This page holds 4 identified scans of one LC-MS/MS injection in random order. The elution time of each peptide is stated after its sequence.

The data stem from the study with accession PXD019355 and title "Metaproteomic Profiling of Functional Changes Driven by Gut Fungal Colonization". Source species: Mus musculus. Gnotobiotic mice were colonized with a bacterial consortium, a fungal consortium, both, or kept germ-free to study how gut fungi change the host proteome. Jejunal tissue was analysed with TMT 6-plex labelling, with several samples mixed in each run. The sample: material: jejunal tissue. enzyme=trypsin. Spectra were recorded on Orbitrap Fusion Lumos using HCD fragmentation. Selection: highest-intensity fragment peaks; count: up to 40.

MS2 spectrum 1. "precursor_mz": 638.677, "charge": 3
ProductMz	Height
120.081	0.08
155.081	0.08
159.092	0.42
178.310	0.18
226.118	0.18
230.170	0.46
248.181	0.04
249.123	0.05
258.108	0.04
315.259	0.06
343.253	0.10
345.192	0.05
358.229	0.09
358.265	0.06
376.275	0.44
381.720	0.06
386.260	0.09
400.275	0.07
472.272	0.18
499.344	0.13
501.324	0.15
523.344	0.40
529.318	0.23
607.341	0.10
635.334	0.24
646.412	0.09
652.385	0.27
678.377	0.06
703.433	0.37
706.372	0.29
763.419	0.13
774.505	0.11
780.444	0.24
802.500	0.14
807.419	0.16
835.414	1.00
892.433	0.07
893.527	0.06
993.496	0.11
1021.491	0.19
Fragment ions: 376.275: y1 +K[TMT6plex], 523.344: y2 +F, 652.385: y3 +E, 780.444: y4 +Q, 893.527: y5 +L, 358.229: b1 +[TMT6plex]-Q, 472.272: b2 +N, 635.334: b3 +Y, 706.372: b4 +A, 835.414: b5 +E, 1021.491: b6 +W, 358.265: y1-H2O, 763.419: y4-NH3, 381.720: y4-H2O(2+), 607.341: a3, 678.377: a4, 807.419: a5, 993.496: a6, 258.108: internal QE, 120.081: immonium F, 159.092: immonium W, 230.170: cleaved tag
Ranked matches:
1) [TMT6plex]-QNYAEWLQEFK[TMT6plex]	99%
RT: 112.8 min

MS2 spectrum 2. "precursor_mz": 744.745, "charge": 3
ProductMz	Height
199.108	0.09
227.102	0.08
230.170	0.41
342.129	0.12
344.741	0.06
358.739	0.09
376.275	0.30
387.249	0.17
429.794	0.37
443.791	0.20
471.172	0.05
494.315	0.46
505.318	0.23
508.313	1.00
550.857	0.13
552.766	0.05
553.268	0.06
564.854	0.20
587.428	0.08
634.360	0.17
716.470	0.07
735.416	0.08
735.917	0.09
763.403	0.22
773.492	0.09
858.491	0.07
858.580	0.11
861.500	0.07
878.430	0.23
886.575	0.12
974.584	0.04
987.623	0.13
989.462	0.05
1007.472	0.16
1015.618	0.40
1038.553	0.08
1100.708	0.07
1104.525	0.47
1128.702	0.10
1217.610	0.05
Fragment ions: 376.275: y1 +K[TMT6plex], 505.318: y2 +E, 634.360: y3 +E, 763.403: y4 +E, 878.430: y5 +D, 1007.472: y6 +E, 1104.525: y7 +P, 552.766: y7(2+), 1217.610: y8 +L, 587.428: b1 +[TMT6plex]-K[TMT6plex], 716.470: b2 +E, 358.739: b2(2+), 773.492: b3 +G, 387.249: b3(2+), 886.575: b4 +L, 443.791: b4(2+), 1015.618: b5 +E, 508.313: b5(2+), 1128.702: b6 +L, 564.854: b6(2+), 735.416: b9(2+) +PED, 989.462: y6-H2O, 858.580: a4, 987.623: a5, 1100.708: a6, 199.108: internal PE-CO, 227.102: internal PE, 342.129: internal PED, 471.172: internal PEDE, 230.170: cleaved tag, 553.268: y7(2+)+i, 735.917: b9(2+)+i
Ranked matches:
1) [TMT6plex]-K[TMT6plex]EGLELPEDEEEK[TMT6plex]	99%
RT: 65.9 min

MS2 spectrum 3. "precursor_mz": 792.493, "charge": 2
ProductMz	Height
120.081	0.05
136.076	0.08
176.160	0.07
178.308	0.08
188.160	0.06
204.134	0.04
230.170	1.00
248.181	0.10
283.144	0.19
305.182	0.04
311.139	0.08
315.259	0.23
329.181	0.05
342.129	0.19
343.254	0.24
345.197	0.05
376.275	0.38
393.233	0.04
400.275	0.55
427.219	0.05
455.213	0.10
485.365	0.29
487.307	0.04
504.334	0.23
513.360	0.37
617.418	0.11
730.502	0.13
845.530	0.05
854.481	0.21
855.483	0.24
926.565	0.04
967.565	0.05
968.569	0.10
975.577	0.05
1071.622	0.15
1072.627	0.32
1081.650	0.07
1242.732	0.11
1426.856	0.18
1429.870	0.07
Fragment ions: 376.275: y1 +K[TMT6plex], 504.334: y2 +Q, 617.418: y3 +I, 730.502: y4 +L, 845.530: y5 +D, 1071.622: y7 +PE, 343.254: b1 +[TMT6plex]-I, 400.275: b2 +G, 513.360: b3 +L, 854.481: b6 +PED, 967.565: b7 +L, 487.307: y2-NH3, 315.259: a1, 485.365: a3, 342.129: internal PED, 455.213: internal LPED, 230.170: cleaved tag
Ranked matches:
1) [TMT6plex]-IGLPEDLIQK[TMT6plex]	99%
RT: 105.6 min

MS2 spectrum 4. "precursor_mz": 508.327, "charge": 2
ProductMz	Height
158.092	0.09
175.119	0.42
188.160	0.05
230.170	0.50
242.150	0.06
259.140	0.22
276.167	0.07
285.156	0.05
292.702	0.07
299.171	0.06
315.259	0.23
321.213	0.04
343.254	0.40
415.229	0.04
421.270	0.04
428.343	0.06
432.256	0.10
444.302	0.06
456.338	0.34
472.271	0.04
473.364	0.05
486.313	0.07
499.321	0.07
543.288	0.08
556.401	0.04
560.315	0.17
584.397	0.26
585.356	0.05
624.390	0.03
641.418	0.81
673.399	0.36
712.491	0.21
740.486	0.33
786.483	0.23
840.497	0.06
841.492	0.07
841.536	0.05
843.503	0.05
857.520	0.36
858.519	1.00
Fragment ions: 175.119: y1 +R, 276.167: y2 +T, 432.256: y4 +GV, 560.315: y5 +Q, 673.399: y6 +I, 343.254: b1 +[TMT6plex]-L, 456.338: b2 +I, 584.397: b3 +Q, 641.418: b4 +G, 740.486: b5 +V, 841.536: b6 +T, 158.092: y1-NH3, 259.140: y2-NH3, 415.229: y4-NH3, 543.288: y5-NH3, 624.390: b4-NH3, 315.259: a1, 428.343: a2, 556.401: a3, 712.491: a5, 499.321: parent-H2O(2+), 242.150: internal IQ, 285.156: internal QGV, 299.171: internal IQG, 230.170: cleaved tag
Ranked matches:
1) [TMT6plex]-LIQGVTR	99%
RT: 52.0 min